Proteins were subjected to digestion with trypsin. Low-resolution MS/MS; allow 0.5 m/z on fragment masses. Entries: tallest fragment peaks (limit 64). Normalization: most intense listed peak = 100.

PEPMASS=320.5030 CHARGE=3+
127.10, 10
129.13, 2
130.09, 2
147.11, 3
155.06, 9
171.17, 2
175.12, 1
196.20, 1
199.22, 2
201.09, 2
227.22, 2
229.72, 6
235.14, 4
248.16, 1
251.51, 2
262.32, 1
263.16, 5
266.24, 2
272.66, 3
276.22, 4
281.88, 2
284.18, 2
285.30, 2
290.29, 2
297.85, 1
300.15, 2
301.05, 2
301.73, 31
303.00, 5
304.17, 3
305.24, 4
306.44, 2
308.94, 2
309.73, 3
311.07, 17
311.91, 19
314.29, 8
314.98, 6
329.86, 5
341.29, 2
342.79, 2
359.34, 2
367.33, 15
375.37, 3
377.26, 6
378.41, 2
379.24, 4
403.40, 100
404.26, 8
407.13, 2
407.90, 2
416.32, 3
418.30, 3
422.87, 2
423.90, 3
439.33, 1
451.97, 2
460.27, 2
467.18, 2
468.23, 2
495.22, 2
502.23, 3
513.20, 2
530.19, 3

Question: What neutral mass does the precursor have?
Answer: With 1.00728 as the proton mass, (m/z − 1.00728) × 3 = 958.487 Da.

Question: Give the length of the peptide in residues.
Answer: Peptide length = 8 residues.

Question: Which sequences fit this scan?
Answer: GPFRPEEK 99%

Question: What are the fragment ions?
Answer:
127.10: a2
147.11: y1
155.06: b2
276.22: y2
301.73: y7(3+)
403.40: y6(2+)
502.23: y4